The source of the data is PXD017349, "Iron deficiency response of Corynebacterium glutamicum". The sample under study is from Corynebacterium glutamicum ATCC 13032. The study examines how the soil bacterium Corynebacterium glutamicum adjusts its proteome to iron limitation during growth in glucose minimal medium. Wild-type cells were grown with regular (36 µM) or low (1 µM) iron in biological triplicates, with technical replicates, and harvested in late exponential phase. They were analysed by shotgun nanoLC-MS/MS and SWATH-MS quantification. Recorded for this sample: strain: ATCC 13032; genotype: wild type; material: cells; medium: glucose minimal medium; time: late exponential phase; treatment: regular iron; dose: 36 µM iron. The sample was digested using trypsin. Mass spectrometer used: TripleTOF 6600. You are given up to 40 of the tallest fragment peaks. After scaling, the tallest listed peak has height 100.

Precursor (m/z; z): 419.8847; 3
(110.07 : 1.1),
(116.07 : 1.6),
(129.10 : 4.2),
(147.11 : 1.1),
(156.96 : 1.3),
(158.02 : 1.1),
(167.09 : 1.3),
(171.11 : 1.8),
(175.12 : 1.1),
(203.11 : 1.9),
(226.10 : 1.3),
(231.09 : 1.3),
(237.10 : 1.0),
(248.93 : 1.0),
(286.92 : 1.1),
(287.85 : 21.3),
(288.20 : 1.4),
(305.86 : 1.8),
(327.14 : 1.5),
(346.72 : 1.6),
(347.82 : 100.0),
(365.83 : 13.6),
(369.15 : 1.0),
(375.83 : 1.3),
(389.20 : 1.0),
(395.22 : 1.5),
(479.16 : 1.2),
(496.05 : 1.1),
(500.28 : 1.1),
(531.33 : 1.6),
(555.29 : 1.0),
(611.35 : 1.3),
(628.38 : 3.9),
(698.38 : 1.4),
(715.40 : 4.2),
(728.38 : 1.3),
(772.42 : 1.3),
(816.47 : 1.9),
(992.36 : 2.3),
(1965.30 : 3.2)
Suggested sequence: TENPTSPDRLK
Assignment confidence: fairly confident, 90%
Mods: none | Elemental formula: C52H88N16O20 | Precursor mass error: -3.0 ppm | Bonds covered: 5 of 10 | From protein: branched-chain-amino-acid transaminase (Cgl2204, Q79VE5) | Taxon: Corynebacterium glutamicum | Precursor neutral mass: 1256.632 Da
Explained peaks:
(110.07 : 1.1) "unknown",
(116.07 : 1.6) "unknown",
(129.10 : 4.2) "y1-H2O",
(147.11 : 1.1) "unknown",
(156.96 : 1.3) "unknown",
(158.02 : 1.1) "unknown",
(167.09 : 1.3) "unknown",
(171.11 : 1.8) "unknown",
(175.12 : 1.1) "unknown",
(203.11 : 1.9) "unknown",
(226.10 : 1.3) "unknown",
(231.09 : 1.3) "b2",
(237.10 : 1.0) "unknown",
(248.93 : 1.0) "unknown",
(286.92 : 1.1) "unknown",
(287.85 : 21.3) "unknown",
(288.20 : 1.4) "unknown",
(305.86 : 1.8) "unknown",
(327.14 : 1.5) "unknown",
(346.72 : 1.6) "unknown",
(347.82 : 100.0) "unknown",
(365.83 : 13.6) "unknown",
(369.15 : 1.0) "unknown",
(375.83 : 1.3) "unknown",
(389.20 : 1.0) "unknown",
(395.22 : 1.5) "unknown",
(479.16 : 1.2) "unknown",
(496.05 : 1.1) "unknown",
(500.28 : 1.1) "unknown",
(531.33 : 1.6) "y4",
(555.29 : 1.0) "unknown",
(611.35 : 1.3) "y5-NH3",
(628.38 : 3.9) "y5",
(698.38 : 1.4) "y6-NH3",
(715.40 : 4.2) "y6",
(728.38 : 1.3) "unknown",
(772.42 : 1.3) "unknown",
(816.47 : 1.9) "y7",
(992.36 : 2.3) "unknown",
(1965.30 : 3.2) "unknown"